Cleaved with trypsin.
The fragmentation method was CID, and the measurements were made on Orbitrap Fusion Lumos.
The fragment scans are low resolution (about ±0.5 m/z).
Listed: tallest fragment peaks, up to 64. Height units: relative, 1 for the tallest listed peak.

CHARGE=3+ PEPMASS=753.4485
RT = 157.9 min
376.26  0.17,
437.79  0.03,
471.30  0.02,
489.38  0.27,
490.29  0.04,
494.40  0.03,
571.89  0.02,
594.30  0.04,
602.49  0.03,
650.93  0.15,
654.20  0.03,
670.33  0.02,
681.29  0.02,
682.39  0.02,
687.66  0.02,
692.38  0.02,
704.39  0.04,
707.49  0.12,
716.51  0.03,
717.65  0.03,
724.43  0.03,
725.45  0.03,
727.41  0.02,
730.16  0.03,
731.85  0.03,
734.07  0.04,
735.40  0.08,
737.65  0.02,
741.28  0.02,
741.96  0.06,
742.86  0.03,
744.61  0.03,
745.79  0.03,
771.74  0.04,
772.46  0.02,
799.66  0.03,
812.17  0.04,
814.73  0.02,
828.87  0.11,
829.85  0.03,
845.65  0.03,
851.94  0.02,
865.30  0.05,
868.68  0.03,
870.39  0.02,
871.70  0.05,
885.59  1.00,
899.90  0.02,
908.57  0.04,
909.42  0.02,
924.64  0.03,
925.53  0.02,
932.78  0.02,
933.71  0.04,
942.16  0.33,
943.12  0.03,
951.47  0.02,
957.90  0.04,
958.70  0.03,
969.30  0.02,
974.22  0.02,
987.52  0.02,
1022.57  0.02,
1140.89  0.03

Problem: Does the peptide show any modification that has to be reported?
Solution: Yes (a TMT 6/10/11-plex tag on the N-terminus and a TMT 6/10/11-plex tag on K17).

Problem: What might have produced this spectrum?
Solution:
* [+229.1629]-VSTSQAAIAELLENIIK[+229.1629], 99%

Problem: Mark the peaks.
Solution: 885.59 -> b15(2+); 942.16 -> b16(2+); 489.38 -> y2; 376.26 -> y1; 650.93 -> b11(2+); 707.49 -> b12(2+); 828.87 -> b14(2+); 871.70 -> y14(2+); 490.29 -> y2 iso1; 716.51 -> y4; 845.65 -> y5; 602.49 -> y3; 987.52 -> b8

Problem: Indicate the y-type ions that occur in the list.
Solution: y1, y2, y3, y4, y5 and y14.

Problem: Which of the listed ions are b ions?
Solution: b8, b11, b12, b14, b15 and b16.

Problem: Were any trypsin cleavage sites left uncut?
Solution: Missed cleavages: none.